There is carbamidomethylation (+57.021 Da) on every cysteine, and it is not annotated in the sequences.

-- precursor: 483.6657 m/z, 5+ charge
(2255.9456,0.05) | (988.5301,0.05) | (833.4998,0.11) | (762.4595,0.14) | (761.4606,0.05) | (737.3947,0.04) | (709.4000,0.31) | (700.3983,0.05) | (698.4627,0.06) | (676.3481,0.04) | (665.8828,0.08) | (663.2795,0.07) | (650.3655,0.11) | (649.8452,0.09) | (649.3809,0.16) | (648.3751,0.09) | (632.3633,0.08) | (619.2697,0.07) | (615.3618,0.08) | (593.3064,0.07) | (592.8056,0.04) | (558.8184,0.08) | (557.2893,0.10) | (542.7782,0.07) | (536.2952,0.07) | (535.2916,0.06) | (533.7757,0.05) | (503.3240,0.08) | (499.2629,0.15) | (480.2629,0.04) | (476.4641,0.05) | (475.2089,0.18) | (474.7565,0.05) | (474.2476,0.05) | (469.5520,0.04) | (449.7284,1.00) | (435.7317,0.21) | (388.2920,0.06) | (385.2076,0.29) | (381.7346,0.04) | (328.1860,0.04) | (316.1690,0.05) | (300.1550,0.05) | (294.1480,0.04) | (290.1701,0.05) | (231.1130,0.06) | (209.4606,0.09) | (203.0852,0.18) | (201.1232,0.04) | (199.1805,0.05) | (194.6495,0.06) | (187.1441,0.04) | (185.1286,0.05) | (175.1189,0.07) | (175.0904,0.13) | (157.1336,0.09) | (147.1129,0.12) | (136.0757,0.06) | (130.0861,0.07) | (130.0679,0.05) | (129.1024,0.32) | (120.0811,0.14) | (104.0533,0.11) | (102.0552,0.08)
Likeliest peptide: RRNVENEVSTLKDQLEDLKK (very strong)
Modifications: none | Precursor mass error: -0.2 ppm | Bonds covered: 13 of 19 | Source protein: Rho-associated protein kinase 1 (ROCK1, Q13464) | Position in protein: 509-528 | Observed mass: 2413.292 Da | Order taken from the database: R1-E5, D13-Q14, L18-K19
Fragment annotation: [(147.1129, "y1"), (388.2920, "y3"), (194.6495, "y3 2+"), (503.3240, "y4"), (632.3633, "y5"), (988.5301, "y8"), (558.8184, "y9 2+"), (615.3618, "y10 2+"), (665.8828, "y11 2+"), (709.4000, "y12 2+"), (328.1860, "b5 2+"), (385.2076, "b6 2+"), (449.7284, "b7 2+"), (300.1550, "b7 3+"), (499.2629, "b8 2+"), (542.7782, "b9 2+"), (593.3064, "b10 2+"), (649.8452, "b11 2+"), (557.2893, "b14 3+"), (676.3481, "b17 3+"), (129.1024, "y1-H2O"), (130.0861, "y1-NH3"), (700.3983, "y12-H2O 2+"), (533.7757, "b9-H2O 2+"), (480.2629, "p-NH3 5+"), (102.0552, "Imm-E")]

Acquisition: Organism of origin: Homo sapiens. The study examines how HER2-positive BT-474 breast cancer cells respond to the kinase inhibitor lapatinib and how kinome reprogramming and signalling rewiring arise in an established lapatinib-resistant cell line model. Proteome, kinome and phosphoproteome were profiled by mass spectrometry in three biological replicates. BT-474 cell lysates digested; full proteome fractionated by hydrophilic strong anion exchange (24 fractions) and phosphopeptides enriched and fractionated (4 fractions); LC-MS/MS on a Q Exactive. Recorded for this sample: material: cultured breast cancer cells. Digestion protease: trypsin. The fragmentation method was HCD.